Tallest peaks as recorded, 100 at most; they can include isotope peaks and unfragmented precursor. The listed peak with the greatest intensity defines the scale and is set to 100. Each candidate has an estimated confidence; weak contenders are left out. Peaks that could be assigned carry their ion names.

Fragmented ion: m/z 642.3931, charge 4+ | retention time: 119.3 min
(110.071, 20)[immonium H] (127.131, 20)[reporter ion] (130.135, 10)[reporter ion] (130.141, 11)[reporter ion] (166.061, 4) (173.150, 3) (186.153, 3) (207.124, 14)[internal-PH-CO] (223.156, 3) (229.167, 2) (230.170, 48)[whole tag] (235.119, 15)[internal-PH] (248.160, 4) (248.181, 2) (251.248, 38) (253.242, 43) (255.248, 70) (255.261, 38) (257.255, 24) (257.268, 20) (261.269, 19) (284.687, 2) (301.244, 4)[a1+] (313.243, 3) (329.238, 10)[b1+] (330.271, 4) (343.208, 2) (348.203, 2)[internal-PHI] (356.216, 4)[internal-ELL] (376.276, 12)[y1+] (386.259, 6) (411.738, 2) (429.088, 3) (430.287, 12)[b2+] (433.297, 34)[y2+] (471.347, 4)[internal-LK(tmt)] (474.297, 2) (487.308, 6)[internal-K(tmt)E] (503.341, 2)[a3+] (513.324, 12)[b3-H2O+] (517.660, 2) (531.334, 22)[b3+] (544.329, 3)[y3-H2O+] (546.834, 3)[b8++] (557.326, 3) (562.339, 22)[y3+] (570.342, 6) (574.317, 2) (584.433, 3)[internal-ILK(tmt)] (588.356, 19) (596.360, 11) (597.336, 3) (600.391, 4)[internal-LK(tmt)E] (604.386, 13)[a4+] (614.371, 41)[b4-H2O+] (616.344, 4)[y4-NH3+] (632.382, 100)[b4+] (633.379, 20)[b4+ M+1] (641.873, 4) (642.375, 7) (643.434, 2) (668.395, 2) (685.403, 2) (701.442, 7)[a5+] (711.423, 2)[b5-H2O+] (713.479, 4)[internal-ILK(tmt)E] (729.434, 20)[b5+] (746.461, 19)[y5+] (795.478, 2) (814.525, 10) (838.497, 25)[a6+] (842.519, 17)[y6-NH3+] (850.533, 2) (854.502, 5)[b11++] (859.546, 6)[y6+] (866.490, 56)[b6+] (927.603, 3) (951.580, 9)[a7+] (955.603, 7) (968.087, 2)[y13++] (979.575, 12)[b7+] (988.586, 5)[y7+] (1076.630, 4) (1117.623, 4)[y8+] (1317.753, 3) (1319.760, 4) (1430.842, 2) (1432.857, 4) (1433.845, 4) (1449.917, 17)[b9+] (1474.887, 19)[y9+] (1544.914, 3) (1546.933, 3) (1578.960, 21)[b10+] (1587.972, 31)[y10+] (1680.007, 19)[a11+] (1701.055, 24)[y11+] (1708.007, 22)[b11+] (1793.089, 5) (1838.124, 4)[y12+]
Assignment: (tmt)-VTTTPHILK(tmt)EELLAEGK(tmt) [99%]
Elemental formula: C108[13C]12H203N24[15N]3O33
Calculated mass: 2565.5350 Da
Precursor mass error: +3.2 ppm
Bond coverage: 15 of 16
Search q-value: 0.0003
From protein: ADP-sugar pyrophosphatase (A0A3Q2C9U0)
Observed mass: 2565.543 Da
Residues the ladder does not order: L13-A14

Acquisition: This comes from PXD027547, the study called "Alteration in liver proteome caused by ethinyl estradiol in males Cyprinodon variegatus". The biological material was derived from Cyprinodon variegatus. Liver proteins extracted in urea/thiourea/CHAPS by sonication, acetone precipitated, trypsin digested, TMT10-plex labelled, pooled, high-pH reversed-phase fractionated into 8 fractions; nanoLC (EASY-nLC) ESI-MS/MS on LTQ Orbitrap Elite. The protease here was trypsin. The instrument was LTQ Orbitrap Elite.